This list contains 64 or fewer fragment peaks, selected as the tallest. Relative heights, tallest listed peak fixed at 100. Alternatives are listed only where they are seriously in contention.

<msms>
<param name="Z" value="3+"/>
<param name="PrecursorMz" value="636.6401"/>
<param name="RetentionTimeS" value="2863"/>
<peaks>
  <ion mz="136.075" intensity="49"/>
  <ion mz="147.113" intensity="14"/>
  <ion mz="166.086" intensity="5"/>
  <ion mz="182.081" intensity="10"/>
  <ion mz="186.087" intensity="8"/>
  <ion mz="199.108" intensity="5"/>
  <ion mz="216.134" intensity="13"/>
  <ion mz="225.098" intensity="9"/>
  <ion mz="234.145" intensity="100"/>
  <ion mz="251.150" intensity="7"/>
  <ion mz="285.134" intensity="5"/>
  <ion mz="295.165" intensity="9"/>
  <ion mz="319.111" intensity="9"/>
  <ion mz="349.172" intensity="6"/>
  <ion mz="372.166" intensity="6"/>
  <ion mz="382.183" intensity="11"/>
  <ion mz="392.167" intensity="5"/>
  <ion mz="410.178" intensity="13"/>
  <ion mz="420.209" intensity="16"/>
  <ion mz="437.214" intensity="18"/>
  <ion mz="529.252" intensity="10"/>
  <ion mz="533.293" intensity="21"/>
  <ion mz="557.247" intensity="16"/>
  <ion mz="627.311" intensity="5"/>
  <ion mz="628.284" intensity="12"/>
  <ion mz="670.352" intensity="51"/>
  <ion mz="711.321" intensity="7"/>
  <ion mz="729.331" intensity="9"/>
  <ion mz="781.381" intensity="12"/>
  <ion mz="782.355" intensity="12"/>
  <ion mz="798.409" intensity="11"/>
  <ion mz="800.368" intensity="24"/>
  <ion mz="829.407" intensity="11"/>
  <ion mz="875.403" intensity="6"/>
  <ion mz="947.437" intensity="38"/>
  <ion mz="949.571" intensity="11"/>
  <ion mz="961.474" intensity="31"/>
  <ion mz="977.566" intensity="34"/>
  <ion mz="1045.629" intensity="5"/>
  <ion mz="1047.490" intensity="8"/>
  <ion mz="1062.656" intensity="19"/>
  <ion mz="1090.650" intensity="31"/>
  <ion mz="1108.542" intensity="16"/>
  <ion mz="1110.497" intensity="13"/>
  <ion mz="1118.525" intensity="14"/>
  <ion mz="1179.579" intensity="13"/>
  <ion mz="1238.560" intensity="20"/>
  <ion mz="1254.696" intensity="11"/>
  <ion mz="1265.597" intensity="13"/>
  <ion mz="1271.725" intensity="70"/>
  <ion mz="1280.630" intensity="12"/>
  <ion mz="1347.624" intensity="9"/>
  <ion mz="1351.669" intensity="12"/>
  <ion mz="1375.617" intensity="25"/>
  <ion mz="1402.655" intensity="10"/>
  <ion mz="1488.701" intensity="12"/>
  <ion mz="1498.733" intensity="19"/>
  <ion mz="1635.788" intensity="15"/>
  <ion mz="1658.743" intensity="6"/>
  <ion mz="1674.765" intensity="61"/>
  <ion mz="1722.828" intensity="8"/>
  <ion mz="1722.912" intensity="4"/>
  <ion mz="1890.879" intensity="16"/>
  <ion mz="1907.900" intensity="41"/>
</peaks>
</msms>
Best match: ANSHFATAFYQHLADSK [0.99]
Modified residues: none
Chemical formula: C86H122N24O26
Monoisotopic mass: 1906.8962 Da
Mass error: +1.2 ppm
Backbone bonds with an ion: 15 of 16
Protein: Antithrombin-III (SERPINC1, P41361)
Position in protein: 87-103
Species: Bos taurus
Observed mass: 1906.898 Da
Assignments:
Y immonium: 136.08
y1: 147.11
y3-H2O++: 166.09
b2: 186.09
y2-H2O: 216.13
internal SH: 225.10
y2: 234.15
internal HL: 251.15
internal HF: 285.13
y3: 349.17
internal SHF: 372.17
a4: 382.18
b4-H2O: 392.17
b4: 410.18
y4: 420.21
internal HLAD: 437.21
a5: 529.25
y5: 533.29
b5: 557.25
b6: 628.28
y6: 670.35
b7-H2O: 711.32
b7: 729.33
y7-NH3: 781.38
b8-H2O: 782.36
y7: 798.41
b8: 800.37
b9: 947.44
y8: 961.47
y9: 1108.54
b10: 1110.50
y10: 1179.58
b11: 1238.56
y11: 1280.63
a12: 1347.62
y12: 1351.67
b12: 1375.62
b13: 1488.70
y13: 1498.73
y14: 1635.79
b15: 1674.77
y15: 1722.83
p: 1907.90

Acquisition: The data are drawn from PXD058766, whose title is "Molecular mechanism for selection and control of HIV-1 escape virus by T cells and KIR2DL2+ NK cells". The study's record names Homo sapiens and Human immunodeficiency virus 1. The sample: strain: CD4.221-C*12:02; material: B lymphoblastoid cells; treatment: HIV-1 NL4-3 PolV472A infection; genotype: virus Pol V472A mutant; time: 3 days post infection; extract: HLA class I peptides (W6/32 immunoprecipitation); fraction: odd fraction pool. Sample preparation did not include digestion with a protease. Spectra from Q Exactive HF.